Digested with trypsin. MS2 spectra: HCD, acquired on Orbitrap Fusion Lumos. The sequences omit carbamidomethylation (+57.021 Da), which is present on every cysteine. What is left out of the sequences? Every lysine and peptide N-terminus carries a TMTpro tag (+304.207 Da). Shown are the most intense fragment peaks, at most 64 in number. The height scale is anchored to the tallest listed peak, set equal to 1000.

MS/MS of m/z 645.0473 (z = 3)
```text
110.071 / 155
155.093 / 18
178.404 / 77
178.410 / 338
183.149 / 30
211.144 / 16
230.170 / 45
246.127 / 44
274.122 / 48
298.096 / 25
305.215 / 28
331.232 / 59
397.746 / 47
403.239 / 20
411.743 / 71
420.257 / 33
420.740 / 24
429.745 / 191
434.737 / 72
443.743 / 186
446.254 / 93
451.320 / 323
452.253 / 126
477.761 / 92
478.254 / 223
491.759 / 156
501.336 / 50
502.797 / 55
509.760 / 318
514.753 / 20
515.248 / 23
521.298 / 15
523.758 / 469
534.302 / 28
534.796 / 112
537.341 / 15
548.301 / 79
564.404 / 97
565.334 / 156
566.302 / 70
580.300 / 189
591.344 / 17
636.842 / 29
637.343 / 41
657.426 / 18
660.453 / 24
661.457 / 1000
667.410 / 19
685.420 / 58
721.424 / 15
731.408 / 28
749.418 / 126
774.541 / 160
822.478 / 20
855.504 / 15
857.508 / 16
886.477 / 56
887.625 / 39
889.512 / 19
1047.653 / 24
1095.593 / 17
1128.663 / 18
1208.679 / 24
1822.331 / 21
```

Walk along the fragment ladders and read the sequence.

The precursor appears at m/z 645.0473 with charge 3+; its neutral mass is 1932.120 Da.

y series, reading in from the C-terminus, initial value water plus a proton (19.018):
y1 451.320: +432.302 = K(+304.21)
y2 564.404: +113.084 = L/I
y3 661.457: +97.053 = P
y4 774.541: +113.084 = L/I
y5 887.625: +113.084 = L/I
y6 1047.653: +160.028 = C(+57.02)
Delta mass, final y ion to intact peptide (MH+): 885.47 = an unread stretch

Beginning at a proton (1.007), read the b ions from the N-terminus:
b1 452.253: +451.246 = M(+15.99) with the terminal +304.21
b2 565.334: +113.081 = L/I
b4 749.418: +184.084 = a mass that would fit P + S
b5 886.477: +137.059 = H

The steps fix M(+15.99)L{184.084}HCLLPLK, where a mass stands for residues that they leave open. I and L are not distinguished.

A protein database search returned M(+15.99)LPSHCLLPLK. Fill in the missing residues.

PS weighs 184.085, for the gap of 184.084.
The peptide's calculated mass is 1932.119 Da.

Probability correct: 99%
Fragment matches: [(661.457, "y3"), (523.758, "b6^2"), (451.320, "y1"), (580.300, "b7^2"), (443.743, "b5^2"), (774.541, "y4"), (565.334, "b2"), (110.071, "Imm-H"), (749.418, "b4"), (452.253, "b1"), (564.404, "y2"), (434.737, "b5-H2O^2"), (331.232, "y3^2"), (685.420, "b4-CH4SO"), (886.477, "b5"), (501.336, "b2-CH4SO"), (274.122, "internal CL"), (246.127, "internal CL-CO"), (637.343, "b8^2 M+1"), (887.625, "y5"), (183.149, "internal LP-CO"), (636.842, "b8^2"), (305.215, "whole tag"), (731.408, "b4-H2O"), (298.096, "internal HC"), (1047.653, "y6"), (1208.679, "b8-CH4SO"), (822.478, "b5-CH4SO"), (514.753, "b6-H2O^2"), (1095.593, "b7-CH4SO"), (211.144, "internal LP"), (721.424, "a4"), (537.341, "a2")]